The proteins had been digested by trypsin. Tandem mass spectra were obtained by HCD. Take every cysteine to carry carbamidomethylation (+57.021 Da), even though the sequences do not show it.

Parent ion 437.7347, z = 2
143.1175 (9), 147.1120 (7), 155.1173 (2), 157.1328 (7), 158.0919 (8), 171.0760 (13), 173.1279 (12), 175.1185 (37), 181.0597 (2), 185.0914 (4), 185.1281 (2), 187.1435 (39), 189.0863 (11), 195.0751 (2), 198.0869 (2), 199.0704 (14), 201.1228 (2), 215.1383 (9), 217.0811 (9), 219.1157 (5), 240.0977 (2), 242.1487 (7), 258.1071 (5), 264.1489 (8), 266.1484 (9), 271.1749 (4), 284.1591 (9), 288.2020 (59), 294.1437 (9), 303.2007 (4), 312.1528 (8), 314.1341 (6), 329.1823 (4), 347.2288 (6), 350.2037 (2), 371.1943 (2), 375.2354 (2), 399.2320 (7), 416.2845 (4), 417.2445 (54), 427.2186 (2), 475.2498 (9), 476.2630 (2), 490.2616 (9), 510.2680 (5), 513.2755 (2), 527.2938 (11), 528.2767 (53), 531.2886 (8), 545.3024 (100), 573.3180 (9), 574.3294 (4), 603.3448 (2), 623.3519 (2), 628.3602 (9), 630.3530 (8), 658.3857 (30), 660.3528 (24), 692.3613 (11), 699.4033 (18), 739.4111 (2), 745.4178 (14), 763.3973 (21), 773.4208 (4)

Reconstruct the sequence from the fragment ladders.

With m/z 437.7347 and charge 2+, the precursor has a neutral mass of 873.455 Da.

y ladder, read from the C-terminal end, beginning with water plus a proton (19.018):
y1 175.1185: +156.1007 = R
y2 288.2020: +113.0835 = L/I
y3 417.2445: +129.0425 = E
y4 545.3024: +128.0579 = Q
y5 658.3857: +113.0833 = L/I
y6 745.4178: +87.0321 = S
From the final y ion to the whole peptide (MH+): 129.04 = E

The spectrum matches ESIQELR, whose calculated mass is 873.456 Da. The masses do not tell L from I, so that choice is not read from the ladders.

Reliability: 0.99
Peak annotations: 158.0919 = y(1)-NH3; 173.1279 = internal SI-CO; 175.1185 = y(1); 189.0863 = a(2); 199.0704 = b(2)-H2O; 201.1228 = internal SI; 217.0811 = b(2); 240.0977 = internal QE-H2O; 242.1487 = internal IQ; 258.1071 = internal QE; 264.1489 = y(4)-H2O^2+; 271.1749 = y(2)-NH3; 288.2020 = y(2); 312.1528 = b(3)-H2O; 329.1823 = internal SIQ; 371.1943 = internal IQE; 399.2320 = y(3)-H2O; 417.2445 = y(3); 527.2938 = y(4)-H2O; 528.2767 = y(4)-NH3; 545.3024 = y(4); 658.3857 = y(5); 745.4178 = y(6)